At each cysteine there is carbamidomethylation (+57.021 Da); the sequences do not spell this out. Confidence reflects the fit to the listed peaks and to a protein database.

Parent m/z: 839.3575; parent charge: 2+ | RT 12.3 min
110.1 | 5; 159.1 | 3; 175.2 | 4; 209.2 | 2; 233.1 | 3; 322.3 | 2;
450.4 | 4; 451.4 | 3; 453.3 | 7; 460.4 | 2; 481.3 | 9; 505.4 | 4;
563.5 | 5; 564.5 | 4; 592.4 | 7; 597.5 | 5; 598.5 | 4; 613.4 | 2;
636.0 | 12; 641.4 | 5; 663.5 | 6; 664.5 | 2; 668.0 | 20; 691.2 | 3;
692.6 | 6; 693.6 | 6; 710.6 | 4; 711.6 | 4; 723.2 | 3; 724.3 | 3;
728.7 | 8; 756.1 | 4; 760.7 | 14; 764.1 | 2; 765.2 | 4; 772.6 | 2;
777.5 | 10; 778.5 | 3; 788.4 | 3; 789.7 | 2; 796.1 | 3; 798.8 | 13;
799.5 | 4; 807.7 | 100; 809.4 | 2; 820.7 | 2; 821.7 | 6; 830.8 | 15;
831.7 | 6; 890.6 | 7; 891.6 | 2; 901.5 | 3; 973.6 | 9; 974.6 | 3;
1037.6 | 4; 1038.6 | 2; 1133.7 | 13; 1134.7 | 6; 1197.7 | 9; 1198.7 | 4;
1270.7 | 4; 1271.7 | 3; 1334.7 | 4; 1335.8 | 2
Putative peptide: SAGQHCM(ox)LNASGGSER
How sure: very strong, 99%
Modifications: oxidation on M7
Molecular formula: C63H104N24O26S2
Theoretical neutral mass: 1676.6995 Da
Mass error: +0.6 ppm
Explained intensity: 39%
Measured neutral mass: 1676.700 Da
Peak annotations:
  175.2 y1
  505.4 y5
  592.4 y6
  663.5 y7
  777.5 y8
  890.6 y9
  1037.6 y10
  1197.7 y11
  1334.7 y12
  668.0 y12^2+
  760.7 y14^2+
  796.1 y15^2+
  159.1 b2
  481.3 b5
  641.4 b6
  788.4 b7
  901.5 b8
  1270.7 b13-NH3
  453.3 a5
  613.4 a6
  830.8 p-H2O^2+
  110.1 H immonium
  664.5 y7 M+1
  778.5 y8 M+1
  891.6 y9 M+1
  1038.6 y10 M+1
  1198.7 y11 M+1
  1271.7 b13-NH3 M+1
  1335.8 y12 M+1

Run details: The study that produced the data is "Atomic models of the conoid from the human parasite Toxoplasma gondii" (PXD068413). Derived from Toxoplasma gondii. The protease here was trypsin. Mass spectrometer used: Orbitrap Eclipse. Low-resolution MS/MS; allow 0.5 m/z on fragment masses.